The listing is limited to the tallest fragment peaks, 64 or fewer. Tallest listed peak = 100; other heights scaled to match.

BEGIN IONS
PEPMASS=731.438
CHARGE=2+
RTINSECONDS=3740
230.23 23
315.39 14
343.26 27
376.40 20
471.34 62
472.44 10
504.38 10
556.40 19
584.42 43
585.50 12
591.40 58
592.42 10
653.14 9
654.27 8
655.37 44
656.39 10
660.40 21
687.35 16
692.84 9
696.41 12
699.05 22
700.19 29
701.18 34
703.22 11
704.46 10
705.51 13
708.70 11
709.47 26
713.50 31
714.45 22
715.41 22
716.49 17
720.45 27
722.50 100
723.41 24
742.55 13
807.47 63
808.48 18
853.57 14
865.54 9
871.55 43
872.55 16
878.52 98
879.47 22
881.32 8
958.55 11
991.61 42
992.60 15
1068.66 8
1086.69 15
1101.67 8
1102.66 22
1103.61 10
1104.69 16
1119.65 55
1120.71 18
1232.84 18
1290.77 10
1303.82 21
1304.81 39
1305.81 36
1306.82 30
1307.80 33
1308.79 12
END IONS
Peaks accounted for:
a1: 315.39
b1: 343.26
y1: 376.40
b2: 471.34
b2 M+1: 472.44
y2: 504.38
a3: 556.40
b3: 584.42
b3 M+1: 585.50
y3: 591.40
y3 M+1: 592.42
b4: 655.37
b4 M+1: 656.39
y4: 720.45
parent-H2O^2: 722.50
b5: 742.55
y5: 807.47
y5 M+1: 808.48
b6-H2O: 853.57
b6: 871.55
b6 M+1: 872.55
y6: 878.52
y6 M+1: 879.47
b7: 958.55
y7: 991.61
y7 M+1: 992.60
b8-H2O: 1068.66
b8: 1086.69
y8-H2O: 1101.67
y8-NH3: 1102.66
y8-NH3 M+1: 1103.61
y8: 1119.65
y8 M+1: 1120.71
ID: (tmt)-LQIASESQK(tmt) (confident, 99%)
Elemental formula: C58[13C]8H114N14[15N]2O20 | Calculated mass: 1460.8604 Da | Cleavages seen: 8 of 8 | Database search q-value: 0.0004 | Source protein: Mitotic checkpoint serine/threonine-protein kinase BUB1 beta (BUB1B, O60566) | Protein positions: 480-488 | Measured neutral mass: 1460.861 Da

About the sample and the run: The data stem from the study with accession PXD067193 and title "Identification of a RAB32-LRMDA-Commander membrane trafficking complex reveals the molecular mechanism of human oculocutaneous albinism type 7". The sample comes from Homo sapiens. Conditions of this sample: material: GFP-trap pulldown from cultured cells; treatment: GFP-trap pull-down; method: TMT 10plex, high-pH fractionated, SPS-MS3, Proteome Discoverer result file. The digest was prepared with trypsin. Acquired with CID fragmentation. MS2 resolution: low (0.5 m/z tolerance).